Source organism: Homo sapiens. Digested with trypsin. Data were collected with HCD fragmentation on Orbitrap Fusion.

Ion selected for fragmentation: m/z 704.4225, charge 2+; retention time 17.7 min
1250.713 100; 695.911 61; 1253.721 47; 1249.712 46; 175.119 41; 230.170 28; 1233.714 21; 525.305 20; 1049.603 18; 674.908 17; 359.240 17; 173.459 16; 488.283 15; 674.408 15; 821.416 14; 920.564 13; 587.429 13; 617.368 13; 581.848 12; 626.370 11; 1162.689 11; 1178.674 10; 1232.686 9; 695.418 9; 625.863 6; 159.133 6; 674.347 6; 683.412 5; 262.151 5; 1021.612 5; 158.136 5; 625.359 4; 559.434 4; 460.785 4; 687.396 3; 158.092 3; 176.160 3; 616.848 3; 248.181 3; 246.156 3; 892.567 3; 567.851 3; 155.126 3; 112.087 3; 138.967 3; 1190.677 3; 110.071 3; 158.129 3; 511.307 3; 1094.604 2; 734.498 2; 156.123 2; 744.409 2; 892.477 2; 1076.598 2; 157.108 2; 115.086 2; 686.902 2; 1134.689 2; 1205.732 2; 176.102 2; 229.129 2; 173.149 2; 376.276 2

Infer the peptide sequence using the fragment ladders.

The precursor has m/z 704.4225 and charge 2+, which gives a neutral mass of 1406.830 Da.

Stepping through the y ions from the C-terminus, beginning from water plus a proton (19.018):
y1 175.119: +156.101 = R
y2 246.156: +71.037 = A
y3 359.240: +113.084 = L/I
y4 488.283: +129.043 = E
y ion 674.347: +186.064 = a gap consistent with W, or A + D, or E + G
y ion 821.416: +147.069 = F
Last y -> MH+ (whole peptide): 586.42 = K(+229.16) with the terminal +229.16

The b ladder begins at 1.007 (a proton) and is read from the N-terminus:
b1 587.429: +586.422 = K(+229.16) with the terminal +229.16
b2 734.498: +147.069 = F
b ion 920.564: +186.066 = a gap consistent with W, or A + D, or E + G
b ion 1049.603: +129.039 = E
b ion 1162.689: +113.086 = L/I
MH+ less water exceeds the last b ion by 227.14, corresponding to a gap consistent with A + R, or L/I + N, or Q + V

So far the sequence reads (tmt)-K(tmt)F[186.066]ELAR, with masses in place of the unread parts. L is written for L/I.

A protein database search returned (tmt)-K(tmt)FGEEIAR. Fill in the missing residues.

Gap 186.066 -> GE (186.064)
Its calculated mass is 1406.829 Da, and the precursor gives 1406.830.

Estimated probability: 99%
Ion assignments: 112.087: Imm-R-17; 157.108: y1-18; 158.092: y1-17; 175.119: y1; 229.129: y2-17; 230.170: cleaved tag; 246.156: y2; 359.240: y3; 460.785: b4^2; 488.283: y4; 525.305: b5^2; 559.434: a1; 581.848: b6^2; 587.429: b1; 617.368: b7^2; 674.347: y6; 695.418: prec-18^2; 695.911: prec-17^2; 734.498: b2; 821.416: y7; 892.567: a4; 920.564: b4; 1021.612: a5; 1049.603: b5; 1134.689: a6; 1162.689: b6